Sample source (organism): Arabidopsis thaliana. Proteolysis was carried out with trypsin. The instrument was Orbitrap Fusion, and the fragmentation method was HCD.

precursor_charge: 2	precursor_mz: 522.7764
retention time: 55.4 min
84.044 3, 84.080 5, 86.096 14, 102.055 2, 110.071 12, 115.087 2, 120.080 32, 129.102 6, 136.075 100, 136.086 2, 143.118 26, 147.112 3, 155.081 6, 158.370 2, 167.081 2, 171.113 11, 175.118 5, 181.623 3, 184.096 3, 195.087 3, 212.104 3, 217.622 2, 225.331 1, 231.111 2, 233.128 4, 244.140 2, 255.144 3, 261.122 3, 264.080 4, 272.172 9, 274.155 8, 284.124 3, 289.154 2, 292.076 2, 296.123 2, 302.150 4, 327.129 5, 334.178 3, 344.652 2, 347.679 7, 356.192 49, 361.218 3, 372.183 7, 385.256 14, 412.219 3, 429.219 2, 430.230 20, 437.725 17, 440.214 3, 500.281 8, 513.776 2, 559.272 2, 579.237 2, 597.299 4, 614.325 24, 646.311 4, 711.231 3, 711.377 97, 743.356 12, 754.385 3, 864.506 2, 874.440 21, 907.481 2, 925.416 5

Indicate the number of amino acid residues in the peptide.
9 amino acid residues.

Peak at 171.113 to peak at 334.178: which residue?
A difference of 163.065 is observed; it matches tyrosine (Y), residue mass 163.063.

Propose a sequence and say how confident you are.
GIYPNDLPR
Reliability: confident
Lower-ranked matches: none in contention

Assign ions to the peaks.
[(86.10, "imm(L/I)"), (136.08, "imm(Y)"), (143.12, "a(2)+"), (171.11, "b(2)+"), (175.12, "y(1)+"), (212.10, "PN internal"), (233.13, "YP-CO internal"), (255.14, "y(2)-NH3+"), (261.12, "YP internal"), (272.17, "y(2)+"), (327.13, "PND internal"), (334.18, "b(3)+"), (347.68, "y(6)-NH3++"), (356.19, "y(6)++"), (385.26, "y(3)+"), (437.73, "y(7)++"), (440.21, "PNDL internal"), (500.28, "y(4)+"), (513.78, "prec-H2O++"), (597.30, "y(5)-NH3+"), (614.33, "y(5)+"), (711.38, "y(6)+"), (874.44, "y(7)+")]

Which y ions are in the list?
y1, y2, y3, y4, y5, y6 and y7.

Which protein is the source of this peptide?
(thale cress) hypothetical protein (AXX17_At2g31170, A0A178VQZ0), residues 98 to 106; number of other genes with the same peptide: 1.

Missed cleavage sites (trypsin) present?
No missed cleavages.

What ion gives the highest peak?
Identity of m/z 136.075: imm(Y) - the immonium ion of tyrosine.